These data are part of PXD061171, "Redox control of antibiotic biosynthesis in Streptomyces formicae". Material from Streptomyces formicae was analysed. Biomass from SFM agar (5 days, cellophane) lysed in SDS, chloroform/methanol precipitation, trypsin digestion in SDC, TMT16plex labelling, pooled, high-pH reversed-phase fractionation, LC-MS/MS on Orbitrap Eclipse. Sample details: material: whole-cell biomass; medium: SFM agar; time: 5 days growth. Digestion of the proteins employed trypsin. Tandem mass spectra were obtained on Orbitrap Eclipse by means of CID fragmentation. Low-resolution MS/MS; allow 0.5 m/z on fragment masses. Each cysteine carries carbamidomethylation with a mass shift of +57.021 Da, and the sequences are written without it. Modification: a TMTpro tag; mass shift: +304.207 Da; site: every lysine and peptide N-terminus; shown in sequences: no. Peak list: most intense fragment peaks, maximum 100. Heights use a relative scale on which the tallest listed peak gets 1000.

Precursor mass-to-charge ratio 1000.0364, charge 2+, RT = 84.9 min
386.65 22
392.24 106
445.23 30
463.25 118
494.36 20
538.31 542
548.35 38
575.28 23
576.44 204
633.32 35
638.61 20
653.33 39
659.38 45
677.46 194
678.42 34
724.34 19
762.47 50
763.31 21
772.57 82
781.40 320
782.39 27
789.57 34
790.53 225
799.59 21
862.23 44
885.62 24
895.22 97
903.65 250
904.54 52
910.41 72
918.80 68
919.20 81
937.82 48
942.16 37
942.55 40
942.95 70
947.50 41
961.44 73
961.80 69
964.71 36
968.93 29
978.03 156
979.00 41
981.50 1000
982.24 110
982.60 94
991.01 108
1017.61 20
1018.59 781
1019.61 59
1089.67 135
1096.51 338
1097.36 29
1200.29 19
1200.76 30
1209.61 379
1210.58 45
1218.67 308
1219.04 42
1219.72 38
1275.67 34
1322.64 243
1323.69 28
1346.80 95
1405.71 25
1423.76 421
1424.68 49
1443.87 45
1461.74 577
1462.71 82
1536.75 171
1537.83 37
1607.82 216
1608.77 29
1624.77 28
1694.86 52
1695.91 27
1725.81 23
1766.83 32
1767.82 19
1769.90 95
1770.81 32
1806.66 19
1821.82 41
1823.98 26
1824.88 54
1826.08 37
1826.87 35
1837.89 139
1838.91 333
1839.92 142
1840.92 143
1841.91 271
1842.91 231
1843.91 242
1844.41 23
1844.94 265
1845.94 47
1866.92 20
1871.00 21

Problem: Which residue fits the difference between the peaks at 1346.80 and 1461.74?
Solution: Gap: 114.94 | Match: aspartate (D) | Residue mass: 115.03

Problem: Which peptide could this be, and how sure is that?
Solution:
- SALTLLDAEGADYTVR (99%)

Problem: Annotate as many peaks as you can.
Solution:
392.24	b1
445.23	b2-H2O
463.25	b2
538.31	y4
548.35	a3
576.44	b3
653.33	y5
659.38	b4-H2O
677.46	b4
678.42	b4 iso1
724.34	y6
762.47	a5
772.57	b5-H2O
781.40	y7
782.39	y7 iso1
790.53	b5
885.62	b6-H2O
903.65	b6
904.54	b6 iso1
910.41	y8
981.50	y9
991.01	parent-H2O 2+
1018.59	b7
1019.61	b7 iso1
1089.67	b8
1096.51	y10
1097.36	y10 iso1
1200.76	b9-H2O
1209.61	y11
1210.58	y11 iso1
1218.67	b9
1275.67	b10
1322.64	y12
1323.69	y12 iso1
1346.80	b11
1405.71	y13-H2O
1423.76	y13
1424.68	y13 iso1
1443.87	b12-H2O
1461.74	b12
1462.71	b12 iso1
1536.75	y14
1537.83	y14 iso1
1607.82	y15
1608.77	y15 iso1
1624.77	b13
1725.81	b14
1824.88	b15